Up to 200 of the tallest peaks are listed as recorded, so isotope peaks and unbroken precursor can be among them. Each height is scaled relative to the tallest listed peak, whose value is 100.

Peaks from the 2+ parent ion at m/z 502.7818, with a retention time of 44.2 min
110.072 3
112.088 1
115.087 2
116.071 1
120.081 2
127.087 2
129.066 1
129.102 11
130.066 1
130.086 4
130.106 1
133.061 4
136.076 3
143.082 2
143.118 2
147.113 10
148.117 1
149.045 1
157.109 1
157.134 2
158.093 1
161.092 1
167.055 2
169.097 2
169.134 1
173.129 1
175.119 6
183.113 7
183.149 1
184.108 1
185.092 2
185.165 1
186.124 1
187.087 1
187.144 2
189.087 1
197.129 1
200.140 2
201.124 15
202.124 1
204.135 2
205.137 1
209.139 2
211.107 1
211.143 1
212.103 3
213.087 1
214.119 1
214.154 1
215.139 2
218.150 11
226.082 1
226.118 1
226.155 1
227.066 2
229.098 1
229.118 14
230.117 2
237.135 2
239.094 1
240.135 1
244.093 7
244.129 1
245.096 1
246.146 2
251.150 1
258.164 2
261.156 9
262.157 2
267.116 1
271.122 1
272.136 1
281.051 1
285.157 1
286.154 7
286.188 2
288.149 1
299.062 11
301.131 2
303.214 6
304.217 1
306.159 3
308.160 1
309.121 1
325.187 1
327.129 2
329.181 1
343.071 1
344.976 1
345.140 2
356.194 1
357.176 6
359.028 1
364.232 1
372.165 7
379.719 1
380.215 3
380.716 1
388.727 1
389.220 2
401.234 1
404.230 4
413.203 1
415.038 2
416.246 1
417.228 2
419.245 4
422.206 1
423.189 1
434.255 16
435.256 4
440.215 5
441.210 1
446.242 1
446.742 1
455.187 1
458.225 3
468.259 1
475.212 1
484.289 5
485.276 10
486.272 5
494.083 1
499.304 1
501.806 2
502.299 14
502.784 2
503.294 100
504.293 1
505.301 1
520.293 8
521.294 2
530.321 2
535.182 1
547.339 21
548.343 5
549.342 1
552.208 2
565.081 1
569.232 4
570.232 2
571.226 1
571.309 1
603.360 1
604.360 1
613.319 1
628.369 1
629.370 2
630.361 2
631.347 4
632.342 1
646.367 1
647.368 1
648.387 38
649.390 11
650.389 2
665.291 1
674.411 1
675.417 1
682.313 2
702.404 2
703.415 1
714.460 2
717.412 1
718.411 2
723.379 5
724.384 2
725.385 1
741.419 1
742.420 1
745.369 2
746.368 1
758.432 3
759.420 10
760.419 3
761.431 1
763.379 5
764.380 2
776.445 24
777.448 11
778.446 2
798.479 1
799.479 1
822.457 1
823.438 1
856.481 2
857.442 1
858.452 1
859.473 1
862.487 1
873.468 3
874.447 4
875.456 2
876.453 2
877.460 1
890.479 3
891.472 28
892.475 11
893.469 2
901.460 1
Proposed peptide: LDQTIMRK
Confidence in the match: 0.99
Modifications: none | Theoretical neutral mass: 1003.5485 Da | Error: +0.6 ppm | Observed mass: 1003.549 Da | Stretches of unproven order: none
Fragment matches: immonium R-NH3 = 112.088, y1-H2O = 129.102, y1-NH3 = 130.086, y1-H2O isotope = 130.106, y1 = 147.113, y1 isotope = 148.117, int. TI-CO = 187.144, int. TI-H2O = 197.129, a2 = 201.124, b2-H2O = 211.107, int. TI = 215.139, b2 = 229.118, int. DQ = 244.093, int. DQ isotope = 245.096, y2-NH3 = 286.188, int. MR = 288.149, y2 = 303.214, y2 isotope = 304.217, int. DQT-H2O = 327.129, a3 = 329.181, int. DQT = 345.140, b3 = 357.176, y6-H2O++ = 379.719, y6-NH3++ = 380.215, y6-NH3++ isotope = 380.716, y6++ = 388.727, int. IMR = 401.234, y3-H2O = 416.246, y3-NH3 = 417.228, y3 = 434.255, y3 isotope = 435.256, b4-H2O = 440.215, y7++ = 446.242, b4 = 458.225, p++ = 502.784, y4 = 547.339, y4 isotope = 548.343, y4 2nd isotope = 549.342, b5 = 571.309, y5 = 648.387, y5 isotope = 649.390, y5 2nd isotope = 650.389, y6-H2O = 758.432, y6-NH3 = 759.420, y6-NH3 isotope = 760.419, y6 = 776.445, y6 isotope = 777.448, y6 2nd isotope = 778.446, b7 = 858.452, y7-H2O = 873.468, y7-NH3 = 874.447, y7-NH3 isotope = 875.456, y7 = 891.472, y7 isotope = 892.475

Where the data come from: Organism of origin: Homo sapiens. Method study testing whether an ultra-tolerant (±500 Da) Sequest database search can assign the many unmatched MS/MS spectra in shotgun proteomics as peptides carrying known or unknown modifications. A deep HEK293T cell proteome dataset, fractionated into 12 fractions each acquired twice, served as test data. Sample details: strain: HEK293T; material: cells; method: Q Exactive, data-dependent MS/MS. Digestion was done with trypsin. Fragmentation | HCD.